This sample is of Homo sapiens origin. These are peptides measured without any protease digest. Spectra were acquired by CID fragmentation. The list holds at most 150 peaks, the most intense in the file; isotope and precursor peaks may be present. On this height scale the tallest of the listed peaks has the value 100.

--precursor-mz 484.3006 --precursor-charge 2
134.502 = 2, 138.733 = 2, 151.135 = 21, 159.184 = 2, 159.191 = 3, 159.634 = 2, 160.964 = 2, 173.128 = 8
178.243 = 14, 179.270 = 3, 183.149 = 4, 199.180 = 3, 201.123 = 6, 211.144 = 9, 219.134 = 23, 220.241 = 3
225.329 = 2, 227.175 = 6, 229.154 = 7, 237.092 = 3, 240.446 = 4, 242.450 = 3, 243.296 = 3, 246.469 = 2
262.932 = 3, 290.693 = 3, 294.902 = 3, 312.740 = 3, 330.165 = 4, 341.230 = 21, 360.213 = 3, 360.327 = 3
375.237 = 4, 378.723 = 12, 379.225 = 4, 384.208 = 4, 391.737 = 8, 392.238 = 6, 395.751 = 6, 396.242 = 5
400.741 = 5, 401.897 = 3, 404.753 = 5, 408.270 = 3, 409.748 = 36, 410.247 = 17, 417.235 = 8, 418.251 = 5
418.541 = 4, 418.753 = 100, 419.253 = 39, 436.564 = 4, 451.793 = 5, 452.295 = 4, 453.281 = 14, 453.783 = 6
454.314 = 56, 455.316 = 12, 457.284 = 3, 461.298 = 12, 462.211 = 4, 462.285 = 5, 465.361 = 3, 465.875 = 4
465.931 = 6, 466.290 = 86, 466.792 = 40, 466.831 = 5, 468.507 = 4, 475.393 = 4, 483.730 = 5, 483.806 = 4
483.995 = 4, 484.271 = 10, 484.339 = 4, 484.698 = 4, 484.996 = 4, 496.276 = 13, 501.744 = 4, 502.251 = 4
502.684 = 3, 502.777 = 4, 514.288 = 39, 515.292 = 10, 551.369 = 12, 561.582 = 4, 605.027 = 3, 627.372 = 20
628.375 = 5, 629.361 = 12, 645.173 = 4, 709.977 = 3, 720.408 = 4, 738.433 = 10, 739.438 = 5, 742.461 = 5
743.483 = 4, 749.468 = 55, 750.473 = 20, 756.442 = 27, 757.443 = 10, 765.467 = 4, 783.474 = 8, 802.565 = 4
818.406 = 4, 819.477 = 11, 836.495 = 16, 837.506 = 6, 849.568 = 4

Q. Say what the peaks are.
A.
y2 +SL	219.134
y4 +PT	417.235
y5 +P	514.288
y6 +L	627.372
y7 +R	783.474
b3 +ALR	341.230
b4 +L	454.314
b5 +P	551.369
b7 +PT	749.468
b7^2	375.237
b8 +S	836.495
b8^2	418.753
y2-H2O	201.123
y5-H2O	496.276
y7-H2O	765.467
b8-NH3	819.477
b8-H2O^2	409.748
LP-CO internal	183.149
LP internal	211.144
b8-H2O^2 M+1	410.247
b8^2 M+1	419.253
b4 M+1	455.316
y5 M+1	515.292
y6 M+1	628.375
b7 M+1	750.473
b8 M+1	837.506

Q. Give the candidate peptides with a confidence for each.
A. ALRLPPTSL (firm)

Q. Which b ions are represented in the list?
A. b3, b4, b5, b7 and b8.